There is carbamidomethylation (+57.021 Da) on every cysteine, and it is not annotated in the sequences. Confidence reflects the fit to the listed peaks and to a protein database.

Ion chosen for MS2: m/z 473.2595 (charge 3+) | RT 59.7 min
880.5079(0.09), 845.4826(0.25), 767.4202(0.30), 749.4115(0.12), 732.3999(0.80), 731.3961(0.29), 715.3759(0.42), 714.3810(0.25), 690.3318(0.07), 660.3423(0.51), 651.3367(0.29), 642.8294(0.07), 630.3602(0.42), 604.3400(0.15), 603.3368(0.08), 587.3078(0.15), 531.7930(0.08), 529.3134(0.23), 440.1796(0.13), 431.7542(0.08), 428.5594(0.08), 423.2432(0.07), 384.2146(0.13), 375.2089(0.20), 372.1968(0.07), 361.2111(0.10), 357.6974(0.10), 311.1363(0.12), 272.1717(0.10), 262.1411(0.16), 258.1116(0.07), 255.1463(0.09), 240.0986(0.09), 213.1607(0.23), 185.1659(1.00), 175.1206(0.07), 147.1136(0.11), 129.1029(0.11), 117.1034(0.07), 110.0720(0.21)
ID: VQQAE[-18.0106]LHTGSLPR
Confidence in the match: probable, 85%
PTMs: dehydration on E5
Elemental formula: C61H100N20O19
Calculated mass: 1416.7474 Da
Error: +6.6 ppm
Bond coverage: 7 of 12
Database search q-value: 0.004
Protein match: Acetyl-CoA carboxylase 1 (ACACA, Q13085)
Species: Homo sapiens
Measured neutral mass: 1416.757 Da
Stretches of unproven order: V1-Q3, A4-E5, G9-L11
Assignments: 175.1206 y1 | 272.1717 y2 | 529.3134 y5 | 630.3602 y6 | 767.4202 y7 | 384.2146 y7^2 | 880.5079 y8 | 531.7930 y10^2 | 255.1463 y2-17 | 749.4115 y7-18 | 375.2089 y7-18^2 | 431.7542 y8-18^2 | 587.3078 y11-17^2 | 651.3367 y12-17^2 | 311.1363 internal-QAE[-18.0106] | 110.0720 imm(H)

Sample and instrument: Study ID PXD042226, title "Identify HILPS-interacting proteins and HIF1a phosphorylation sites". The sample was taken from Homo sapiens. Recorded for this sample: material: RNA pull-down eluate; treatment: bait: biotinylated sense HILPS RNA. Cleavage enzyme: trypsin. MS instrument: Q Exactive | fragmentation: HCD.